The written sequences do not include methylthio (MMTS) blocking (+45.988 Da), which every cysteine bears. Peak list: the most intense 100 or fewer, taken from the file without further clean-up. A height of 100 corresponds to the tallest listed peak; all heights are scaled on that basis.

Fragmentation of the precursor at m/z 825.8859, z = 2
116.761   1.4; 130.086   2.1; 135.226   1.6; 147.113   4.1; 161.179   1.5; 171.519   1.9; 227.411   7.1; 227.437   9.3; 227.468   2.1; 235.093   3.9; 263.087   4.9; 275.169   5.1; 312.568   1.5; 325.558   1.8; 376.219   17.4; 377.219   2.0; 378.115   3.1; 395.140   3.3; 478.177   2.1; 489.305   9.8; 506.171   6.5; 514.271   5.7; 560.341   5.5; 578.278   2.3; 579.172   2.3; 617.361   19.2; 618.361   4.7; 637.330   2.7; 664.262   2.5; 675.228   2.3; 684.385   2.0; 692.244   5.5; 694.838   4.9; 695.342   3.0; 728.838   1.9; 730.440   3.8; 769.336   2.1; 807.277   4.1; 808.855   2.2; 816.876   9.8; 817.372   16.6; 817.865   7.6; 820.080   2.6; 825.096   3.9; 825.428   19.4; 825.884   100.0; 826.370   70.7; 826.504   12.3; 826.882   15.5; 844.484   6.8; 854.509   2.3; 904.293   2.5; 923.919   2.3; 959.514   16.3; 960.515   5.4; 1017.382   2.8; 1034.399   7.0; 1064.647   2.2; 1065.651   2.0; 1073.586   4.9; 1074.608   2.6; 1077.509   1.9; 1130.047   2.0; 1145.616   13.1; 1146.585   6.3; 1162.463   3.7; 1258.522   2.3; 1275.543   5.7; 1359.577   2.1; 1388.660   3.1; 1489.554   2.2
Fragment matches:
m/z 147.113: y1
m/z 275.169: y2
m/z 376.219: y3
m/z 489.305: y4
m/z 560.341: y5
m/z 617.361: y6
m/z 730.440: y7
m/z 844.484: y8
m/z 959.514: y9
m/z 1145.616: y10
m/z 637.330: y11^2
m/z 1388.660: y12
m/z 694.838: y12^2
m/z 769.336: y13^2
m/z 263.087: b2
m/z 378.115: b3
m/z 506.171: b4
m/z 692.244: b5
m/z 807.277: b6
m/z 1034.399: b8
m/z 1162.463: b10
m/z 1275.543: b11
m/z 130.086: y1-NH3
m/z 675.228: b5-NH3
m/z 904.293: b7-NH3
m/z 1017.382: b8-NH3
m/z 1258.522: b11-NH3
m/z 1359.577: b12-NH3
m/z 235.093: a2
m/z 478.177: a4
m/z 816.876: parent-H2O^2
m/z 817.372: parent-NH3^2
m/z 825.884: parent^2
m/z 377.219: y3 13C
m/z 618.361: y6 13C
m/z 695.342: y12^2 13C
m/z 960.515: y9 13C
Proposed sequence: ICDQWDNLGALTQK [99%]
Modified residues: only the fixed ones
Calculated monoisotopic mass: 1649.7542 Da
Cleavages seen: 13 of 13
Species: Homo sapiens

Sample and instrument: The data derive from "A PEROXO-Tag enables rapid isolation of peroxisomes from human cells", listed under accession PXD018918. In terms of species, the sample is from Homo sapiens. The enzyme used for digestion was trypsin. Measurements were performed with Q Exactive HF-X as the instrument.